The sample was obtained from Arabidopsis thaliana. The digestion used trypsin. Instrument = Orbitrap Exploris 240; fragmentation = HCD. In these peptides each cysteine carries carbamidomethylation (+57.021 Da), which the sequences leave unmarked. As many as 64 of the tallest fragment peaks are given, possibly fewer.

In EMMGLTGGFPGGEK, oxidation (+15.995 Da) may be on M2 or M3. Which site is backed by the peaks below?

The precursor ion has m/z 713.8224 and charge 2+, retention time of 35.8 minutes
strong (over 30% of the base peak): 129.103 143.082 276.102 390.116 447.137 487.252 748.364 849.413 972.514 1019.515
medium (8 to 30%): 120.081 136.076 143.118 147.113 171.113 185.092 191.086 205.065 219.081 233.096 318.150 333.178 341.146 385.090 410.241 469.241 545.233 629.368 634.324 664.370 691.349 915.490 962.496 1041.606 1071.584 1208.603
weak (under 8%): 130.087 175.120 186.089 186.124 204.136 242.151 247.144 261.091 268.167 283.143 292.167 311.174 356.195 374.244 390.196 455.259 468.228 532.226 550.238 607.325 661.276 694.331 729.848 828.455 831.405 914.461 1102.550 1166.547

Checked against b2 at 261.091 and y12 at 1166.547: M3 fits, no fit for M2. The peptide is EMM[Oxidation]GLTGGFPGGEK, with the modification on M3.

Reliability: near certain
Assignments: 120.08 is immonium F | 129.10 is y1-H2O | 130.09 is y1-NH3 | 147.11 is y1 | 205.07 is int M[Oxidation]G | 233.10 is a2 | 261.09 is b2 | 318.15 is int M[Oxidation]GL | 333.18 is y3 | 341.15 is int PGGE | 390.12 is b3-H2O | 390.20 is y4 | 447.14 is b4-H2O | 469.24 is y5-H2O | 487.25 is y5 | 634.32 is y6 | 661.28 is b6-H2O | 691.35 is y7 | 748.36 is y8 | 831.41 is y9-H2O | 849.41 is y9 | 962.50 is y10 | 1019.52 is y11 | 1102.55 is y12-CH4SO | 1166.55 is y12
Another precursor seems to contribute: LGANVGSAQGPTGLGK (2+, m/z 713.89): 171.11 is b2 | 204.14 is y2 | 242.15 is b3 | 356.20 is b4 | 455.26 is b5 | 828.46 is y9 | 915.49 is y10 | 972.51 is y11 | 1071.58 is y12